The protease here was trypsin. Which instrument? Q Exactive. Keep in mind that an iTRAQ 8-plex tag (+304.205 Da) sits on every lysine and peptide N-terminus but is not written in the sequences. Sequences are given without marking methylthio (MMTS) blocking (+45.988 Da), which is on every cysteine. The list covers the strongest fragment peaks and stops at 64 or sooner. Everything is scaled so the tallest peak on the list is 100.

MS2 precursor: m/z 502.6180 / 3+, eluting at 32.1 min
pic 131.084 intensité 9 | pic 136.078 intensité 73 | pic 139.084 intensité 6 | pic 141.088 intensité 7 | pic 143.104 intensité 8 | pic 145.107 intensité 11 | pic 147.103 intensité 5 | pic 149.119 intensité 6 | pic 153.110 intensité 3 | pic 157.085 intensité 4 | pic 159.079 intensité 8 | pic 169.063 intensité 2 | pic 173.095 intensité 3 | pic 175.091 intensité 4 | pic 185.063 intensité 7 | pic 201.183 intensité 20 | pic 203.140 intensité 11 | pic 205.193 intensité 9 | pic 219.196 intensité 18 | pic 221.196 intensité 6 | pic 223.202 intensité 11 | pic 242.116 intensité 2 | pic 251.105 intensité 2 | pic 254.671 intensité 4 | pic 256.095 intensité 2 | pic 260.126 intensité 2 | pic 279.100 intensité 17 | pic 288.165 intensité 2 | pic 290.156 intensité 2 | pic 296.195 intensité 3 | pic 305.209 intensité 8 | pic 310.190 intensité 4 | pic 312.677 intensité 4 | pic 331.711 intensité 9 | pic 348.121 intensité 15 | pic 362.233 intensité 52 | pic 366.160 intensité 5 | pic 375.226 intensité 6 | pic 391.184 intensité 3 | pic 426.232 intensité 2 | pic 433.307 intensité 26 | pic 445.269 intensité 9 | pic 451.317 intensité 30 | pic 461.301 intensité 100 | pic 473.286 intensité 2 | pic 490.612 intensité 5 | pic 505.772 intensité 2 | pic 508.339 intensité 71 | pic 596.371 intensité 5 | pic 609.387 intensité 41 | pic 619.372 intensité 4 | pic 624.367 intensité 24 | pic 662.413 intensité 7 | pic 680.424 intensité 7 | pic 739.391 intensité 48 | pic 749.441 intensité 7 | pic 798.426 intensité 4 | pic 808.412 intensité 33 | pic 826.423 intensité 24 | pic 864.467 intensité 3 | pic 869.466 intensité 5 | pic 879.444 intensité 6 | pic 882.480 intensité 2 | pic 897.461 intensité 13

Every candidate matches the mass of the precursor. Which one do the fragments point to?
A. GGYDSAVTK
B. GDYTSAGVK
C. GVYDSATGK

Option C, GVYDSATGK.

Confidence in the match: firm
Peaks accounted for:
254.671 → y2^2
260.126 → int. SAT
296.195 → y3-H2O^2
331.711 → y4-H2O^2
362.233 → b1
375.226 → y5-H2O^2
433.307 → a2
451.317 → y1
461.301 → b2
508.339 → y2
596.371 → a3
609.387 → y3
624.367 → b3
662.413 → y4-H2O
680.424 → y4
739.391 → b4
749.441 → y5-H2O
798.426 → a5
808.412 → b5-H2O
826.423 → b5
864.467 → y6-H2O
869.466 → a6
879.444 → b6-H2O
882.480 → y6
897.461 → b6